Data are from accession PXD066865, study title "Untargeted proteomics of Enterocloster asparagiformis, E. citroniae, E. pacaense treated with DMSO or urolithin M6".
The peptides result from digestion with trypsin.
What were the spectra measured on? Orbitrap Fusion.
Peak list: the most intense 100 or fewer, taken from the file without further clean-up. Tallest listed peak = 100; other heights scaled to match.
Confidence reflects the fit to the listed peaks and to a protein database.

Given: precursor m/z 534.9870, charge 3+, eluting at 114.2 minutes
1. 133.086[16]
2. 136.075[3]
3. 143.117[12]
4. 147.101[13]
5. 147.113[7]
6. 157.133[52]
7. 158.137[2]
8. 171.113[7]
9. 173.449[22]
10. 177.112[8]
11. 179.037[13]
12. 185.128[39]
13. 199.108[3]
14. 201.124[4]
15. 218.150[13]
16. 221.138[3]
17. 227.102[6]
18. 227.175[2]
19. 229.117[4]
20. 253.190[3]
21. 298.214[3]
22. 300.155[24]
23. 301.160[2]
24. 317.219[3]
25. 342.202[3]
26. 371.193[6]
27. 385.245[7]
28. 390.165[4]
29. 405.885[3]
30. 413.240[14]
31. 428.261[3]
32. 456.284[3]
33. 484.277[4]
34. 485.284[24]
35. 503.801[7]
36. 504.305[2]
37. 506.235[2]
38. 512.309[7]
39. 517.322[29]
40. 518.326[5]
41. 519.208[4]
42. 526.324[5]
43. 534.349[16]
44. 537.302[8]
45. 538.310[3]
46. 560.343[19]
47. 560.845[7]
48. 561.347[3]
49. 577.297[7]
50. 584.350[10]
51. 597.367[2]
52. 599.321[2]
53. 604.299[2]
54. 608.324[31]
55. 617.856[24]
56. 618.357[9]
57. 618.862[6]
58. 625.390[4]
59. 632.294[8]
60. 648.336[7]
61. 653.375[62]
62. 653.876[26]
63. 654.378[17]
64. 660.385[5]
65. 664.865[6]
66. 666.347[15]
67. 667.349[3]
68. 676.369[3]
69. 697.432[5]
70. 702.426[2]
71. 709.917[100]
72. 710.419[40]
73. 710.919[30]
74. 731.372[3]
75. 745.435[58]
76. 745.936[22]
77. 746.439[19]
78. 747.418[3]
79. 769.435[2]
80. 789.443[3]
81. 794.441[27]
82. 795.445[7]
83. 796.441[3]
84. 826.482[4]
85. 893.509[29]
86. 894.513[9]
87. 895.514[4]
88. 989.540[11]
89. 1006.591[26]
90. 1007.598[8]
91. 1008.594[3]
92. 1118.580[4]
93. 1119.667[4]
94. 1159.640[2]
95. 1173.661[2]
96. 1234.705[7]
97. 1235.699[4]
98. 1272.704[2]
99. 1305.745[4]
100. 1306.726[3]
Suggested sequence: LAIADILVKEGYVAK
Probability correct: 0.99
PTMs: none
Monoisotopic mass: 1601.9392 Da
Intensity explained: 71%
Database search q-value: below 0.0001
Interpreted peaks: 147.113 = y1, 218.150 = y2, 317.219 = y3, 537.302 = y5, 666.347 = y6, 794.441 = y7, 893.509 = y8, 1006.591 = y9, 503.801 = y9(2+), 560.343 = y10(2+), 1234.705 = y11, 617.856 = y11(2+), 1305.745 = y12, 653.375 = y12(2+), 709.917 = y13(2+), 745.435 = y14(2+), 185.128 = b2, 298.214 = b3, 484.277 = b5, 597.367 = b6, 201.124 = y2-NH3, 648.336 = y6-H2O, 157.133 = a2, 456.284 = a5, 143.117 = VA-CO internal, 171.113 = VA internal, 227.175 = IL internal, 229.117 = DI internal, 300.155 = IAD internal, 342.202 = DIL internal, 371.193 = AIAD internal, 413.240 = IADI internal, 136.075 = imm(Y), 158.137 = a2 M+1, 301.160 = IAD internal M+1, 504.305 = y9(2+) M+1, 538.310 = y5 M+1, 560.845 = y10(2+) M+1, 561.347 = y10(2+) M+2, 618.357 = y11(2+) M+1, 618.862 = y11(2+) M+2, 653.876 = y12(2+) M+1, 654.378 = y12(2+) M+2, 667.349 = y6 M+1, 710.419 = y13(2+) M+1, 710.919 = y13(2+) M+2, 745.936 = y14(2+) M+1, 746.439 = y14(2+) M+2, 795.445 = y7 M+1, 894.513 = y8 M+1, 895.514 = y8 M+2, 1007.598 = y9 M+1, 1008.594 = y9 M+2, 1235.699 = y11 M+1